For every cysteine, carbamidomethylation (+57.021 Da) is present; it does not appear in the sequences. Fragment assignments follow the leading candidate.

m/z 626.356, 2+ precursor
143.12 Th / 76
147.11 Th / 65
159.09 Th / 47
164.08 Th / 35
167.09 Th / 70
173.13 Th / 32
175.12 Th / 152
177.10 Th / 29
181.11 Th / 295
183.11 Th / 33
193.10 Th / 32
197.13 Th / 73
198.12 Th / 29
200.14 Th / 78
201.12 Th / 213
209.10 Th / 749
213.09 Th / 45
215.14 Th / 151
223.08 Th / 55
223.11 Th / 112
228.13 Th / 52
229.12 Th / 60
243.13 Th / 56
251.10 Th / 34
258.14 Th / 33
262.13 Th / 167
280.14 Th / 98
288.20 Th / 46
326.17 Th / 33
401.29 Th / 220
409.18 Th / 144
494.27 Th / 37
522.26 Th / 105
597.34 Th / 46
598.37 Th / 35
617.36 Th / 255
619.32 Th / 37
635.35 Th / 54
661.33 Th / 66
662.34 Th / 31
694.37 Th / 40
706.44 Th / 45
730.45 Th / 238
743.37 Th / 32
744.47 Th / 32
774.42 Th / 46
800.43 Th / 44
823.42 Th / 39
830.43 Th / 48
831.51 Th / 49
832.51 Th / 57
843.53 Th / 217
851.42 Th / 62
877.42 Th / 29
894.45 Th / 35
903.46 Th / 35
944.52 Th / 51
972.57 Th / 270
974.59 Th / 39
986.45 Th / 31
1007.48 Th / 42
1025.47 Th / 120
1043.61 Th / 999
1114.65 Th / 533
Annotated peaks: 175.12 is y1 +R, 288.20 is y2 +L, 401.29 is y3 +L, 617.36 is y5 +TD, 730.45 is y6 +I, 843.53 is y7 +I, 972.57 is y8 +E, 1043.61 is y9 +A, 1114.65 is y10 +A, 209.10 is b2 +HA, 280.14 is b3 +A, 409.18 is b4 +E, 522.26 is b5 +I, 635.35 is b6 +I, 851.42 is b8 +TD, 262.13 is b3-18, 181.11 is a2, 494.27 is a5, 197.13 is int IT-18, 201.12 is int DL-28, 215.14 is int IT, 229.12 is int DL, 243.13 is int EI
Proposed peptide: HAAEIITDLLR (near certain, 99%)
Modified residues: none
Molecular formula: C55H94N16O17
Calculated mass: 1250.6983 Da
Bond coverage: 9 of 10
Precursor neutral mass: 1250.697 Da
Order taken from the database: T7-D8

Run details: The material is from Homo sapiens. Sample details: strain: NB4; material: cells; medium: RPMI-1640; method: label-free nanoLC-MS/MS, Q Exactive, Top10 HCD. Fragmentation used: HCD.